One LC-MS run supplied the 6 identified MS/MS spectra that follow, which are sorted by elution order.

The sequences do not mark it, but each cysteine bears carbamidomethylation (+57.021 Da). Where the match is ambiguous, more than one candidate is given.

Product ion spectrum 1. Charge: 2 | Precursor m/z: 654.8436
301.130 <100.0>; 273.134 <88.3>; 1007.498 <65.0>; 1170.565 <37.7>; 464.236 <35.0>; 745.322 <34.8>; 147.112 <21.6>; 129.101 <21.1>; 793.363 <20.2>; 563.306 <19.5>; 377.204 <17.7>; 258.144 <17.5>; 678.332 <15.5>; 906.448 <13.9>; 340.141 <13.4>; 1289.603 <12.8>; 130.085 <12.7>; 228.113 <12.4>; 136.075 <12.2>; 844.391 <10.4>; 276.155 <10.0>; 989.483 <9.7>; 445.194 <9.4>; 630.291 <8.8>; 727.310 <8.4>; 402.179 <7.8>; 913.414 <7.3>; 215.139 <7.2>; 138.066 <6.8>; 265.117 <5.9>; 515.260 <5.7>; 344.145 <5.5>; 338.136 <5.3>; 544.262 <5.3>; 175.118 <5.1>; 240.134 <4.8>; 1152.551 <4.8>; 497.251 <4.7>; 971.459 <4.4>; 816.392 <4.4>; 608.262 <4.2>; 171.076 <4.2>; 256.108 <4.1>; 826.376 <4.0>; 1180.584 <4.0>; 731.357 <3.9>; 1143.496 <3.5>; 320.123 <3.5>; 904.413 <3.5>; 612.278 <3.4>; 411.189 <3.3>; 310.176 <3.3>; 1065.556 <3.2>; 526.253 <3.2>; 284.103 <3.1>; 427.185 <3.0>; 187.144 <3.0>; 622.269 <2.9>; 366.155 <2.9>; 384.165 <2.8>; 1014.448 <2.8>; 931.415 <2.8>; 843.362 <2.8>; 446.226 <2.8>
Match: KDAAENSLVAYK
Certainty: fairly confident, 90%
Cleavages seen: 4 of 11
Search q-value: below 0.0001
Peaks accounted for:
129.10,y1-H2O
130.09,y1-NH3
136.08,imm Y
147.11,y1
310.18,y2
906.45,y8-NH3
1065.56,y10
1180.58,y11
Probably mixed in: HYTIDDVSTEK, charge 2, m/z 654.31; its peaks: y2 276.16, b2 301.13, y3 377.20, b3 402.18, y4 464.24, b4 515.26, y5 563.31, b5 630.29, y6 678.33, y7 793.36, b8 931.42

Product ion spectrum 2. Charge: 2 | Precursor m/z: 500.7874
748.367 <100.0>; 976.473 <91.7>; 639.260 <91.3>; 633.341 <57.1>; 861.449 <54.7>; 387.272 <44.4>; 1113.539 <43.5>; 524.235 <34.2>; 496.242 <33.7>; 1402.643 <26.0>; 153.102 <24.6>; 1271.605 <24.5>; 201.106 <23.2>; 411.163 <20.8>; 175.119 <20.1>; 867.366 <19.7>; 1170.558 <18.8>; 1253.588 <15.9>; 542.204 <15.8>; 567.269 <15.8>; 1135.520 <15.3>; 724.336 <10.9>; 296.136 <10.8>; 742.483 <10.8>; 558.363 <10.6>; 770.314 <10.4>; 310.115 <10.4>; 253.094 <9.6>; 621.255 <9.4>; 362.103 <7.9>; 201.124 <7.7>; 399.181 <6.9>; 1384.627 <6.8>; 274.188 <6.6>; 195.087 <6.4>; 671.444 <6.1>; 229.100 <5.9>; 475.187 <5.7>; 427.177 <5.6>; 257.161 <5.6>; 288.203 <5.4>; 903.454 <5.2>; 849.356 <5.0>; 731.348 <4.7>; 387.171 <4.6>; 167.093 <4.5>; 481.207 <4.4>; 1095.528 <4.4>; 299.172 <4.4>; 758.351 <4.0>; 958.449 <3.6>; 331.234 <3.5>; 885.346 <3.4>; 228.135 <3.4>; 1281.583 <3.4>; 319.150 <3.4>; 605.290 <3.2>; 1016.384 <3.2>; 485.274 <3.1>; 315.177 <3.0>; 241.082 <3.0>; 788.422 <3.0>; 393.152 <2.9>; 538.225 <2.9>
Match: EEALNLALK
Certainty: fairly confident, 90%
Cleavages seen: 4 of 8
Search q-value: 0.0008
Peaks accounted for:
241.08,b2-H2O
331.23,y3
558.36,y5
671.44,y6
742.48,y7

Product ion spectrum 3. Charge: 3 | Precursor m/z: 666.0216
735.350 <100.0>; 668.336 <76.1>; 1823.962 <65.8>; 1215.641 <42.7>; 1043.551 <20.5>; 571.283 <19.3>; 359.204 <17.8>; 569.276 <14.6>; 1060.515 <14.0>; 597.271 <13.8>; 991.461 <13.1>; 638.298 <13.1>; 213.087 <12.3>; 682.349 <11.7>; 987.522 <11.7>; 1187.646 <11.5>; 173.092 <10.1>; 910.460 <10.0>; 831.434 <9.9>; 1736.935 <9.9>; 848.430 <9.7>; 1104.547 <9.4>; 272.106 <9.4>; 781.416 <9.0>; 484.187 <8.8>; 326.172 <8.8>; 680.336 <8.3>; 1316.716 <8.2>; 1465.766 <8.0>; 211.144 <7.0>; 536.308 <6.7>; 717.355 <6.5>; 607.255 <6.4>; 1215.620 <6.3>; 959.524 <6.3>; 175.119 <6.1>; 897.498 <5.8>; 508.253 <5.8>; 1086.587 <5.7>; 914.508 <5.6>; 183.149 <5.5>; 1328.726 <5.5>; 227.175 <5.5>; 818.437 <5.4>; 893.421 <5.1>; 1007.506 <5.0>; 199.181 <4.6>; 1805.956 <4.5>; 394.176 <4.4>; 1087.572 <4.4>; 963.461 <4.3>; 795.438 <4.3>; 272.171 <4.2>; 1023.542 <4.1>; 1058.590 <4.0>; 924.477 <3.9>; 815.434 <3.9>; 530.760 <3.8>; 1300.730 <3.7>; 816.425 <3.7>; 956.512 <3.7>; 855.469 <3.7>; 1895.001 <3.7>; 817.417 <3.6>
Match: YSGKFVVEVDTPGSKLNR
Certainty: fairly confident, 90%
Cleavages seen: 5 of 17
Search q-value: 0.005
Peaks accounted for:
175.12,y1
682.35,b6
781.42,b7
855.47,y8-NH3
910.46,b8
987.52,y9
1086.59,y10
1215.64,y11

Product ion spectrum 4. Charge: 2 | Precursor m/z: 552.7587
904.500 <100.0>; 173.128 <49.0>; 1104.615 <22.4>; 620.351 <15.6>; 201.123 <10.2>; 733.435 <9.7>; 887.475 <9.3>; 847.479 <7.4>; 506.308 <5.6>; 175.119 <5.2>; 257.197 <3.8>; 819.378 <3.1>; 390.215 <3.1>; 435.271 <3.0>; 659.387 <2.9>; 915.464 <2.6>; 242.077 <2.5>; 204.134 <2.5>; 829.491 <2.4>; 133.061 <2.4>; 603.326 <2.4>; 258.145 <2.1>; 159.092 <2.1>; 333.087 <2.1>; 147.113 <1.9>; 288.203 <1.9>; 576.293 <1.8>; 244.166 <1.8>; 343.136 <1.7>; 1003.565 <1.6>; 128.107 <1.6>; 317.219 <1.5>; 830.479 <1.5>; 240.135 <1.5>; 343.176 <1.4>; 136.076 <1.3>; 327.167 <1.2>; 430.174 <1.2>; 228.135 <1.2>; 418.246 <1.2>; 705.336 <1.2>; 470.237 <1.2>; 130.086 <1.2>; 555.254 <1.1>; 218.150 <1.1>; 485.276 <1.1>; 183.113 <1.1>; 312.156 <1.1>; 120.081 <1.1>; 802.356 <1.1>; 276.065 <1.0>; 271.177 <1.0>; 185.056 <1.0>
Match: GDLNEWWGK
Certainty: fairly confident, 90%
Cleavages seen: 6 of 8
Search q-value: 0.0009
Peaks accounted for:
130.09,y1-NH3
147.11,y1
159.09,imm W
204.13,y2
258.15,a3
390.22,y3
576.29,y4
705.34,y5
802.36,y6-NH3
819.38,y6
Probably mixed in: TVGNLNAFLR, charge 2, m/z 552.81; its peaks: y1 175.12, b2 201.12, y2 288.20, y3 435.27, b5 485.28, y4 506.31, y5 620.35, y6 733.44, y7 847.48, y8 904.50, y9 1003.57

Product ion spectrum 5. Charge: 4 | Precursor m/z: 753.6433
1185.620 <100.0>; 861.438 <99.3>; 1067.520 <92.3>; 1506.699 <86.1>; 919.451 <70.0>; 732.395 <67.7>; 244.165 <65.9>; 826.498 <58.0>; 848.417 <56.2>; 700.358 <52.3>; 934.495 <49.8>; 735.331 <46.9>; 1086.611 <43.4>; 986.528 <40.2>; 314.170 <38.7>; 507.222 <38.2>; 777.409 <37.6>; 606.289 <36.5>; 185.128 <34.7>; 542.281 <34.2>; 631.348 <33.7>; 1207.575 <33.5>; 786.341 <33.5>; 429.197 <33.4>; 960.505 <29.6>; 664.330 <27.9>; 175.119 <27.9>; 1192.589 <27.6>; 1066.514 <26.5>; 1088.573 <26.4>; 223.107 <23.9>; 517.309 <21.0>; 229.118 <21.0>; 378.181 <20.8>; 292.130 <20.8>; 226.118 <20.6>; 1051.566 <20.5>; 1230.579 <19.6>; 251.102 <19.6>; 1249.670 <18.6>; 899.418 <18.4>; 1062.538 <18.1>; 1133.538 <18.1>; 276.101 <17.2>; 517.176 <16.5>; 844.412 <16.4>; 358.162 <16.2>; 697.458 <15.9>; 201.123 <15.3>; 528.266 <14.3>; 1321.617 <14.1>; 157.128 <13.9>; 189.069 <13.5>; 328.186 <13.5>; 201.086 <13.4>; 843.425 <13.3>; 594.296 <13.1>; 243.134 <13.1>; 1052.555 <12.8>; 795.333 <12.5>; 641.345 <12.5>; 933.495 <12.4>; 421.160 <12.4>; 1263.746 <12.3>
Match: KLVGSIVEPYYQYQSAPGAVETNSAALR
Certainty: fairly confident, 90%
Cleavages seen: 13 of 27
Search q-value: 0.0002
Peaks accounted for:
175.12,y1
226.12,internal APG
517.31,y5
631.35,y6
697.46,b7
732.40,y7
826.50,b8
843.43,y8-H2O
844.41,y8-NH3
861.44,y8
960.51,y9
1086.61,b10
1088.57,y11
1185.62,y12
1207.58,y22++
1249.67,b11

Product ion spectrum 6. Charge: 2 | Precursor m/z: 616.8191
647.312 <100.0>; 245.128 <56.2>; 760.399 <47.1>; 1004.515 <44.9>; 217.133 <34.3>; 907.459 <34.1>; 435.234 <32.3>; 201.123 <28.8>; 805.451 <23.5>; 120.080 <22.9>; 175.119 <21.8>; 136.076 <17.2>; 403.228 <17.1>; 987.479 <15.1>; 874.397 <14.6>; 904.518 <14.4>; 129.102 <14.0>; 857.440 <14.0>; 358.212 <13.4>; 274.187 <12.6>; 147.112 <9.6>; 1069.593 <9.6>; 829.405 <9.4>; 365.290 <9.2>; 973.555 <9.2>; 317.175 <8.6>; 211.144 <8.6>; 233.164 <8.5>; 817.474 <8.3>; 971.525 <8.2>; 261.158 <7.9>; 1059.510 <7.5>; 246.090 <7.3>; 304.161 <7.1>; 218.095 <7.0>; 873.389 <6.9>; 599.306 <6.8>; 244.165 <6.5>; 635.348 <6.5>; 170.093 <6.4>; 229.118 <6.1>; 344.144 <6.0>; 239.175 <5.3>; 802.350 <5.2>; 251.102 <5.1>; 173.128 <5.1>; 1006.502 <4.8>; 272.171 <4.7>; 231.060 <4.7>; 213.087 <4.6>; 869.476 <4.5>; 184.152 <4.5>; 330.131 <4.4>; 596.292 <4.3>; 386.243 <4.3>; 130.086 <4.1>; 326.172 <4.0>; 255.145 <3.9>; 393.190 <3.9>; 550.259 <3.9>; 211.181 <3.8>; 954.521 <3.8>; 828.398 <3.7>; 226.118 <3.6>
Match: DIPFLPDYPR
Certainty: confident, 99%
Cleavages seen: 8 of 9
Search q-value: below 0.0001
Peaks accounted for:
120.08,imm F
136.08,imm Y
175.12,y1
201.12,a2
211.14,internal IP
213.09,internal PD
217.13,internal PF-CO
229.12,b2
233.16,internal FL-CO
245.13,internal PF
255.15,y2-NH3
261.16,internal FL
272.17,y2
326.17,b3
358.21,internal IPF
435.23,y3
550.26,y4
647.31,y5
760.40,y6
907.46,y7
987.48,y8-NH3
1004.52,y8

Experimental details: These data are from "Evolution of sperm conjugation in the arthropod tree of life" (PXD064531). The sample: organism: Cuerna striata; material: spermatostyles (pooled from several males); extract: SDS-PAGE gel slice, in-gel tryptic digest; fraction: gel slice 2. Protease: trypsin. Spectra from Orbitrap Fusion Lumos.